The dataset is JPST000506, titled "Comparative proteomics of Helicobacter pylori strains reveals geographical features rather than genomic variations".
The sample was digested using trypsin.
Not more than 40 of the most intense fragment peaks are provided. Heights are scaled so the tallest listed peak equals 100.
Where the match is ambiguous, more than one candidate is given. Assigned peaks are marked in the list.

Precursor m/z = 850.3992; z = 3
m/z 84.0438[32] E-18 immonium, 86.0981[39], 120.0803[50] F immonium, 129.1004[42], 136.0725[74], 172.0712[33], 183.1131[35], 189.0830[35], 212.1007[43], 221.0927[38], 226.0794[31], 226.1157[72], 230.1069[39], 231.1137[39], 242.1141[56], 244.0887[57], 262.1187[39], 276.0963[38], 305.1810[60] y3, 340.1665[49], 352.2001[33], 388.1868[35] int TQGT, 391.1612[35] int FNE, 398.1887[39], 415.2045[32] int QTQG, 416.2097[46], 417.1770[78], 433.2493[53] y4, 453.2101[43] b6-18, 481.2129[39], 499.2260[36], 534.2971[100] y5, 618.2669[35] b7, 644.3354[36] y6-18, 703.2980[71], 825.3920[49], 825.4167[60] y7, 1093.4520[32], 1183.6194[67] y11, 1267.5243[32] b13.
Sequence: SSPAGAM[+15.9949]GAMFNEVTSAVYQTQGTK
P(correct): 0.80
Other possibilities: SSPAGAMGAM[+15.9949]FNEVTSAVYQTQGTK (0.10)
The peaks do not settle the modification site.
Observed mass: 2548.176 Da